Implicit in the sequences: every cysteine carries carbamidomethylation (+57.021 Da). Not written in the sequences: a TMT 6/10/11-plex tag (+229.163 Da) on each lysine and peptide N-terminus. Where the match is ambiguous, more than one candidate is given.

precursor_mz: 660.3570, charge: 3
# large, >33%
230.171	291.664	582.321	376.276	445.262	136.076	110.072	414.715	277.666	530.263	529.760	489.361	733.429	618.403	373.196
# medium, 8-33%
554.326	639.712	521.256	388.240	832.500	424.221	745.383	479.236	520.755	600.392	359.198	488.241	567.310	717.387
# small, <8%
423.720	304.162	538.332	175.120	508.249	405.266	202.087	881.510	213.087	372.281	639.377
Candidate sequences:
  SAGHYTETAVDEIK	99%
Mods: only the fixed ones | Chemical formula: C81[13C]8H141N19[15N]2O29 | Precursor mass error: +4.0 ppm | Bonds covered: 11 of 13 | Protein's organism: Mus musculus | Observed mass: 1978.049 Da | Order not fixed by the main ion series: S1-A2, T8-A9
Marked peaks: y1 (376.276), y2 (489.361), y3 (618.403), y4 (733.429), y5 (832.500), b2 (388.240), b3 (445.262), b4 (582.321), b4(2+) (291.664), b5 (745.383), b5(2+) (373.196), b6(2+) (423.720), b7(2+) (488.241), y3-18 (600.392), b6-18(2+) (414.715), b7-18(2+) (479.236), b8-18(2+) (529.760), a4 (554.326), a5 (717.387), Imm-H (110.072), Imm-Y (136.076), tag ion (230.171), b8-18(2+) 13C (530.263)

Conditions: The specimen is from Mus musculus. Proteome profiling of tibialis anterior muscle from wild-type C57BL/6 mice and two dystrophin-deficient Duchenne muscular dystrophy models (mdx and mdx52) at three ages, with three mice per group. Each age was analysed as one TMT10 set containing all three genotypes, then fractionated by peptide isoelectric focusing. Cleavage enzyme: trypsin. Fragmentation by HCD; spectra measured on Q Exactive.